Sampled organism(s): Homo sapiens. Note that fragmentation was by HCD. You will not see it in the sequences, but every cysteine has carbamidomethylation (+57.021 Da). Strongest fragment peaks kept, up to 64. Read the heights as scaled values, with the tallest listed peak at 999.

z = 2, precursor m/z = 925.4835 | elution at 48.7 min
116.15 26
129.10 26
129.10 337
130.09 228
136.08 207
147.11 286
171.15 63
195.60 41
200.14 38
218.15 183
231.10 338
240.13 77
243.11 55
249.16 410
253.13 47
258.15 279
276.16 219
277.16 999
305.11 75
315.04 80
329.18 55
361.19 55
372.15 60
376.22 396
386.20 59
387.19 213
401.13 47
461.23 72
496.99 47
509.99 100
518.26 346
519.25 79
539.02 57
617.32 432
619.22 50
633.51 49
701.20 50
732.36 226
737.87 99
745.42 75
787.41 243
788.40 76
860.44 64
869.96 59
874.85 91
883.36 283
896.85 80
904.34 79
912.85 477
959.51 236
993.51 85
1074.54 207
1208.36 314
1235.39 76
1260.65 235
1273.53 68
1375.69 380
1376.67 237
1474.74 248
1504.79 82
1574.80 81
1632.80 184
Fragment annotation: y1 +K (147.11), y2 +A (218.15), y6 (745.42), y7 +D (860.44), y8 +V (959.51), y9 +D (1074.54), y11 +SV (1260.65), y13 +VD (1474.74), y13²⁺ (737.87), y14²⁺ +V (787.41), b2 +IY (277.16), b3 +V (376.22), b14 (1632.80), y1-H2O (129.10), y1-NH3 (130.09), y2-H2O (200.14), y3-H2O (329.18), a2 (249.16), imm Y (136.08)
Peptide matches:
* IYVVDSVDVDRLEEAK (99%)
PTMs: none
Elemental formula: C81H132N20O29
Mass error: +3.0 ppm
Share of listed intensity explained: 45%
Protein: ADP-ribosylation factor-like protein 4C (ARL4C, P56559)
Species: Homo sapiens
Measured neutral mass: 1848.952 Da
Order not shown by the fragments: I1-Y2, V4-D5, S6-V7, R11-E14